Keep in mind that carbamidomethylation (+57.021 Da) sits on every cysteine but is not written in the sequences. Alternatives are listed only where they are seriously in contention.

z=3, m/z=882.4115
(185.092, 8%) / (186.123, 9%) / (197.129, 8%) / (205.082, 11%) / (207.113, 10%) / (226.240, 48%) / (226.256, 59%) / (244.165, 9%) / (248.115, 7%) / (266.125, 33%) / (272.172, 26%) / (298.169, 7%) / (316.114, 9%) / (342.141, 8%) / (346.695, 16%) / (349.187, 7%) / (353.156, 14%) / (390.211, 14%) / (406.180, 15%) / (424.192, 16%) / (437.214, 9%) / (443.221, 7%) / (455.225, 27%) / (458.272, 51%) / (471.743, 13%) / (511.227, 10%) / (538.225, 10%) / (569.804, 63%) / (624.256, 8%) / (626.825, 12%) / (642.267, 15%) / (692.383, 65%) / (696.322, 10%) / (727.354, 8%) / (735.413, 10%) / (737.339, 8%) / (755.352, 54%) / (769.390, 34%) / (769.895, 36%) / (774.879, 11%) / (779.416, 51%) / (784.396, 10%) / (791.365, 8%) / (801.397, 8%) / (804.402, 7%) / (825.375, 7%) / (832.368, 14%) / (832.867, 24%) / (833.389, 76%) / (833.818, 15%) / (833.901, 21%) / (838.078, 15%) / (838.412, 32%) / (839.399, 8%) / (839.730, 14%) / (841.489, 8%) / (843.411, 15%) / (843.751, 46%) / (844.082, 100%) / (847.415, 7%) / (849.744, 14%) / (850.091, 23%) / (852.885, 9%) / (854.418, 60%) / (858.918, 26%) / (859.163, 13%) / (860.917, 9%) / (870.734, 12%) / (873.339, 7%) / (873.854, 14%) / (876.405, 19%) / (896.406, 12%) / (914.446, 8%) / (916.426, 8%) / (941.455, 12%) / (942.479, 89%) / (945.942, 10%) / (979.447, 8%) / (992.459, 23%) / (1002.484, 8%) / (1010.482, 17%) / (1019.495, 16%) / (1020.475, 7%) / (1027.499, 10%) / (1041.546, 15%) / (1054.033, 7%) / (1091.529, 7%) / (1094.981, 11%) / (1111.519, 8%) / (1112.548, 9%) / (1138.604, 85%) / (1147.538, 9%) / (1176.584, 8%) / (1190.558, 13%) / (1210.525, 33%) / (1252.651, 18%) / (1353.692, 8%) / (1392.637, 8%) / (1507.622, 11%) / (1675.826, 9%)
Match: GAHSASMIVSS(+79.97)PSTNPVYSPHPSVR (98%)
Modified residues: phosphorylation on S11
Molecular formula: C110H174N33O39PS
Mass error: +0.8 ppm
Explained intensity: 50%
Backbone bonds with an ion: 19 of 24
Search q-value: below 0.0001
Identified fragments:
942.479: y8
1138.604: y10
692.383: y6
569.804: y10 2+
854.418: b9
755.352: b8
779.416: y7
458.272: y4
769.895: y14 2+ 13C
769.390: y14 2+
266.125: b3
876.405: parent-H2O 3+
1252.651: y11
1010.482: b11-H3PO4
346.695: y6 2+
424.192: b5
406.180: b5-H2O
642.267: b7
1041.546: y9
839.730: y23 3+
353.156: b4
390.211: y7 2+
849.744: parent-H3PO4 3+
471.743: y8 2+
1190.558: y22 2+
896.406: y16 2+
941.455: b10
626.825: y11 2+
1507.622: b15
511.227: b6
945.942: y17 2+
852.885: y15 2+
727.354: a8
1002.484: y18 2+
197.129: PV internal
737.339: b8-H2O
1111.519: y20 2+
185.092: PS internal
1353.692: y12
624.256: b7-H2O
248.115: b3-H2O
847.415: y16-H3PO4 2+
298.169: y5 2+

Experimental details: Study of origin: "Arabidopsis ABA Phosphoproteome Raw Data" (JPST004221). The sample material stems from Arabidopsis thaliana. Sample conditions: strain: Col-0; genotype: wild type; material: root; treatment: abscisic acid (ABA); dose: 50 µM; time: 0 min; extract: phosphopeptide enrichment (HAMMOC). The digest was prepared with trypsin. MS instrument: Q Exactive | fragmentation: HCD.